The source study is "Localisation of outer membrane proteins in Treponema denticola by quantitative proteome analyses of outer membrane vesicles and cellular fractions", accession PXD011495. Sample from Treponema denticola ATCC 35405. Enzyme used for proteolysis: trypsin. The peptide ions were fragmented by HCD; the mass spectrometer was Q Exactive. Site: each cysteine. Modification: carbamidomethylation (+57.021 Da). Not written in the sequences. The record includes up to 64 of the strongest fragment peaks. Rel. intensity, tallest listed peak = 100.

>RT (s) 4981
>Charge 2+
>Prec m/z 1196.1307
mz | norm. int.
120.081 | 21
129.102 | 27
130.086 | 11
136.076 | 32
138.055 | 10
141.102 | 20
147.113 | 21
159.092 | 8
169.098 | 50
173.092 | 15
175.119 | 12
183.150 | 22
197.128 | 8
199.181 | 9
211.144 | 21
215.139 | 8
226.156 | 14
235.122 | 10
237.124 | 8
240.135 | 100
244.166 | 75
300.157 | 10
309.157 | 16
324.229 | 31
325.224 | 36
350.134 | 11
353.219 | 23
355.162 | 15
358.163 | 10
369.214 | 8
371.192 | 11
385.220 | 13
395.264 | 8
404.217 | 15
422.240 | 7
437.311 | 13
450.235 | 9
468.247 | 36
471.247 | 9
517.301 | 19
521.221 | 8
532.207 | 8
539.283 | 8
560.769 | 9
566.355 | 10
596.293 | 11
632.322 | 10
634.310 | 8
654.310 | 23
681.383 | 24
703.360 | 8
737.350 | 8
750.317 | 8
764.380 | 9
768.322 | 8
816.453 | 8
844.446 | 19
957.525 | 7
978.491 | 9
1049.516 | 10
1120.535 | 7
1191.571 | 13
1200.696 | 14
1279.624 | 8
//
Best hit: PAAIDADTFFAAPILIEDYIPK, 0.99
Mods: none; Molecular formula: C114H171N23O33; Error: +2.5 ppm; Intensity explained: 69%; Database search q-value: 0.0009
Fragment annotation:
- imm F, 120.081
- y1-H2O+, 129.102
- y1-NH3+, 130.086
- imm Y, 136.076
- a2+, 141.102
- y1+, 147.113
- b2+, 169.098
- internal PI-CO, 183.150
- internal PI, 211.144
- y2-H2O+, 226.156
- b3+, 240.135
- y2+, 244.166
- internal AID, 300.157
- internal PIL, 324.229
- a4+, 325.224
- b4+, 353.219
- internal IED, 358.163
- internal AAID, 371.192
- internal APIL, 395.264
- internal PILI, 437.311
- b5-H2O+, 450.235
- b5+, 468.247
- internal LIED, 471.247
- internal IEDY, 521.221
- b6+, 539.283
- internal PILIE, 566.355
- b7+, 654.310
- internal PILIED, 681.383
- b8-H2O+, 737.350
- y6+, 764.380
- b11+, 1120.535
- b12+, 1191.571
- y10+, 1200.696